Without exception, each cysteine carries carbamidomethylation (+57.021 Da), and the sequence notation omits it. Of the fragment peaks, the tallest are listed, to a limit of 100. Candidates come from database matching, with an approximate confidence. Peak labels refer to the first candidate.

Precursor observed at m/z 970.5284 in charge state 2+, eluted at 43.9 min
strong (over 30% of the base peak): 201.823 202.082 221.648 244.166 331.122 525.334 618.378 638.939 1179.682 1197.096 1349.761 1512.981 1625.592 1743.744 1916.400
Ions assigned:
b2	202.082
y2	244.166
b3	331.122
y5	525.334
y11	1179.682
y13	1349.761
Putative peptide: NSEFIGINALNLEPALPK - 90%
Modifications: none
Chemical formula: C88H142N22O27
Precursor mass error: +0.4 ppm
Matched intensity: 53%
Bond coverage: 6 of 17
Measured neutral mass: 1939.042 Da

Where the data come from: Sample conditions: organism: Plasmodium falciparum. The protease used was trypsin. Ions fragmented via HCD.